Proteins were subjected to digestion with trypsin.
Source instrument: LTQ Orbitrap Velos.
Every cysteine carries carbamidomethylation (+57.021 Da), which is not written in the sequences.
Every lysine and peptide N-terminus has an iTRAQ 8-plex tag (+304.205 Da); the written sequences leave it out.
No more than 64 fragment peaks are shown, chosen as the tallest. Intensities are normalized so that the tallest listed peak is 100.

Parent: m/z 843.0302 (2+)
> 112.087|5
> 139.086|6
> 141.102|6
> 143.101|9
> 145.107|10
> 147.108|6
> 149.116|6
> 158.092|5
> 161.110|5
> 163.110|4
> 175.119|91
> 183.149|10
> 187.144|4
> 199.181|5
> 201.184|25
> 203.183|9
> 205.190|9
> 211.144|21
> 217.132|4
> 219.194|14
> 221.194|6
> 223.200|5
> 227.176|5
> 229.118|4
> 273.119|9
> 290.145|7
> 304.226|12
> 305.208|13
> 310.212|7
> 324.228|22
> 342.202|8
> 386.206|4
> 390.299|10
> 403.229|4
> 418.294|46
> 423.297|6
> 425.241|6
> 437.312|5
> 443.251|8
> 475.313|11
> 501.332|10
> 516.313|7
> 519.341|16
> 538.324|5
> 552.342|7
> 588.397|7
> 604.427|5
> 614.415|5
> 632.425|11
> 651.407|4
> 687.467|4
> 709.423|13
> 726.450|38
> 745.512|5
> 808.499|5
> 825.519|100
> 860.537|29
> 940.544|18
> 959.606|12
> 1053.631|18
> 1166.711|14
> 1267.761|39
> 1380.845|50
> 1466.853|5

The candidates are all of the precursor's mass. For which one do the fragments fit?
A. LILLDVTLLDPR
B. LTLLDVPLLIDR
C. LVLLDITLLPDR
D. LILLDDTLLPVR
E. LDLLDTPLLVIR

Answer: B
How many b and y ions match? 3 for A, 16 for B, 4 for C, 3 for D and 3 for E.

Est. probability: 99%
Identified fragments:
mz,ion
112.087,imm R-NH3
158.092,y1-NH3
175.119,y1
183.149,int(PL-CO)
199.181,int(LL-CO)
211.144,int(PL)
227.176,int(LL)
229.118,int(LD)
273.119,y2-NH3
290.145,y2
310.212,int(VPL)
324.228,int(PLL)
342.202,int(LLD)
386.206,y3-NH3
390.299,a1
403.229,y3
418.294,b1
423.297,int(VPLL)
425.241,int(LDVP)
437.312,int(PLLI)
443.251,int(TLLD)
501.332,b2-H2O
516.313,y4
519.341,b2
552.342,int(PLLID)
604.427,a3
614.415,b3-H2O
632.425,b3
709.423,y6-NH3
726.450,y6
745.512,b4
825.519,y7
860.537,b5
940.544,y8
959.606,b6
1053.631,y9
1166.711,y10
1267.761,y11